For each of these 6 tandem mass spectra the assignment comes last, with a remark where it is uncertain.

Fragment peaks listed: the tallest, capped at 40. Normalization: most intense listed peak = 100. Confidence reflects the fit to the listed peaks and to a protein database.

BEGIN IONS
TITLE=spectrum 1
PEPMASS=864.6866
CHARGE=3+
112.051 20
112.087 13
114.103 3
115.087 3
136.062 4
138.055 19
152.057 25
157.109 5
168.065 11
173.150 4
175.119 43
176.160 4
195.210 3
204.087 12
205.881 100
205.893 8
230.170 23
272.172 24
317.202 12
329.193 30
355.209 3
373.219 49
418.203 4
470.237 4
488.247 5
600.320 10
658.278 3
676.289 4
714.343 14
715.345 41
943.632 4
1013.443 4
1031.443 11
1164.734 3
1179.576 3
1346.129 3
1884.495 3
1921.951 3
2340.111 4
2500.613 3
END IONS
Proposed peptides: no reliable match

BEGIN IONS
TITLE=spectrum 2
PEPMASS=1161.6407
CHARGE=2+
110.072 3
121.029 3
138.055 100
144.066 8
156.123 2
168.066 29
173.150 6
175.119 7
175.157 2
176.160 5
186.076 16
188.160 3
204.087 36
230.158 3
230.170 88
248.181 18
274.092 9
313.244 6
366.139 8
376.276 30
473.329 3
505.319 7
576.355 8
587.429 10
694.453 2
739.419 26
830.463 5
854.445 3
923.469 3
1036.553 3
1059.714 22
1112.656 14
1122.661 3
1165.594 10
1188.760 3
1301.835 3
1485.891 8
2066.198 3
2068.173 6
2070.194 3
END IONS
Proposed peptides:
- (tmt)-K(tmt)K(tmt)DELS(ph)DYAEK(tmt) (near certain, 99%)
Mass error: -1.0 ppm
Fragment ions: whole tag (230.170), y1 (376.276), y2 (505.319), y3 (576.355), b1 (587.429), y4 (739.419), y5 (854.445), y6-H3PO4 (923.469), y7-H3PO4 (1036.553), b3 (1059.714), precursor-H3PO4^2 (1112.656), y8-H3PO4 (1165.594), b4 (1188.760), b5 (1301.835), b7-H3PO4 (1485.891)

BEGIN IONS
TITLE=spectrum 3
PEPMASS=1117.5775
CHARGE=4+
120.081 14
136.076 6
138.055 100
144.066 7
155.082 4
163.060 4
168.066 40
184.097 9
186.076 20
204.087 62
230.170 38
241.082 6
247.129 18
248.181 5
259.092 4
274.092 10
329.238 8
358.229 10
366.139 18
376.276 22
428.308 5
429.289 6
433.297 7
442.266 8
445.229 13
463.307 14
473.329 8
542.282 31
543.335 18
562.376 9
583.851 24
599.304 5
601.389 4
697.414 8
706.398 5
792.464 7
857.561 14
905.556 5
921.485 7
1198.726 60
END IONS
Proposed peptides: no reliable match

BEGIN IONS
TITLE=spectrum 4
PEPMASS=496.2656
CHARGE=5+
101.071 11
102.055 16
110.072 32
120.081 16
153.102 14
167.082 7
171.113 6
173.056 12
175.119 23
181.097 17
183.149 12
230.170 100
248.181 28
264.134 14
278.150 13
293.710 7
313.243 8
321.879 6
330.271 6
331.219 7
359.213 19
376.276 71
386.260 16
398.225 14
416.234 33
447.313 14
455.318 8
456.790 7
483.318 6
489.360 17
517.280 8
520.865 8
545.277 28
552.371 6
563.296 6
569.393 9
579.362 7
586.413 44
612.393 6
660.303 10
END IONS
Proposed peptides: unknown

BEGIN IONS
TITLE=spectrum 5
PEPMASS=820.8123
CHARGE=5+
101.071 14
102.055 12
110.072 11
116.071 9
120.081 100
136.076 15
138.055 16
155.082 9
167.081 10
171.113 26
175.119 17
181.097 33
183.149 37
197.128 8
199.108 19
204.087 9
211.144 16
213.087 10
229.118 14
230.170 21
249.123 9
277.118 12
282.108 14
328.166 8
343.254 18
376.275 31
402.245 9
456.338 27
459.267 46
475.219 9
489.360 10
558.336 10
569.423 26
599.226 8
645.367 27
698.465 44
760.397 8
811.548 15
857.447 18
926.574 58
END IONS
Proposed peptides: unidentified

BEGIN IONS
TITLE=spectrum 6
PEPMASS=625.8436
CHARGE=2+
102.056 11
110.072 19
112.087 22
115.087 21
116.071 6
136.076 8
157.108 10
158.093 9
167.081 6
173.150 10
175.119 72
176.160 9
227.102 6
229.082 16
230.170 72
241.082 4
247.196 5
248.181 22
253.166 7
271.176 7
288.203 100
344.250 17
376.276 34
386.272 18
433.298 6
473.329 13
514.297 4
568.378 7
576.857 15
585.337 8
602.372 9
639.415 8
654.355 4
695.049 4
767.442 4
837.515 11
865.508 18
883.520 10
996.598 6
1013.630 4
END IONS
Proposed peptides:
- (tmt)-RLS(ph)APELR (near certain, 99%)
Mass error: -1.6 ppm
Fragment ions: E immonium (102.056), R-NH3 immonium (112.087), y1-H2O (157.108), y1-NH3 (158.093), y1 (175.119), internal-PE (227.102), whole tag (230.170), y2-NH3 (271.176), y2 (288.203), b1 (386.272), y4 (514.297), b3-H3PO4 (568.378), precursor-H3PO4^2 (576.857), y5 (585.337), b4-H3PO4 (639.415), y6-H3PO4 (654.355), y7-H3PO4 (767.442), b6-H3PO4 (865.508)

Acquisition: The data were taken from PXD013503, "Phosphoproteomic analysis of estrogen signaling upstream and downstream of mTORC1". The sample analysed here came from Homo sapiens. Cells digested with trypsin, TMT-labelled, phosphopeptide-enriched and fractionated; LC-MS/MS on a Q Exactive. Recorded on Q Exactive.